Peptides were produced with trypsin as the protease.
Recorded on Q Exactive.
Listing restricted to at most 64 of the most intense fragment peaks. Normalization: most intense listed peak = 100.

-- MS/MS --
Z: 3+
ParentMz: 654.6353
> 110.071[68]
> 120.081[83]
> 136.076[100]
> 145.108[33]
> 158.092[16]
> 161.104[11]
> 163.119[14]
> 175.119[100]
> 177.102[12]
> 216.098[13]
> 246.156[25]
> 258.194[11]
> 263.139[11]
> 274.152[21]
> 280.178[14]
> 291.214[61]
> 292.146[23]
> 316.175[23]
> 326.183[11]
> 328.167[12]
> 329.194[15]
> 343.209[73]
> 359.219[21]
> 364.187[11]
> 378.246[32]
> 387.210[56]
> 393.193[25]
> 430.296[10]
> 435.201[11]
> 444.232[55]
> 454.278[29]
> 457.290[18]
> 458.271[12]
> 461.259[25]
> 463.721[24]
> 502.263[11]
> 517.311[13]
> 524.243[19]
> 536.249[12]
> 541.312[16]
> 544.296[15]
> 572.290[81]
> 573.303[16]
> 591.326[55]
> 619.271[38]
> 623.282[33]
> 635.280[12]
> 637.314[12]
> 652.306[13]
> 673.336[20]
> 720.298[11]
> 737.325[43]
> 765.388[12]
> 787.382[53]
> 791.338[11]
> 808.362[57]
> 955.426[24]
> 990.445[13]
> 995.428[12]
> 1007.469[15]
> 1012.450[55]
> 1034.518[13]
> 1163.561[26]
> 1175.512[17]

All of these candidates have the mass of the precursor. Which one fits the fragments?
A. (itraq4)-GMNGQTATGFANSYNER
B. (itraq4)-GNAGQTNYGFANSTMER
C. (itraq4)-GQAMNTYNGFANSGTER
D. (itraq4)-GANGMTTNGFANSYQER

Choose B, (itraq4)-GNAGQTNYGFANSTMER. How many b and y ions does each candidate match? 1 for A, 16 for B, 1 for C and 4 for D.

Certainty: 99%
Fragment matches: {"y1": 175.119, "y3": 435.201, "y4": 536.249, "y5": 623.282, "y6": 737.325, "y7": 808.362, "y8": 955.426, "y9": 1012.450, "y10": 1175.512, "b2": 316.175, "b3": 387.210, "b4": 444.232, "b5": 572.290, "b6": 673.336, "b7": 787.382, "b9": 1007.469, "y1-NH3": 158.092, "y6-NH3": 720.298, "y7-NH3": 791.338, "y9-NH3": 995.428, "b9-NH3": 990.445, "a3": 359.219, "a5": 544.296, "int(TN)": 216.098, "imm F": 120.081, "imm Y": 136.076, "tag ion": 145.108}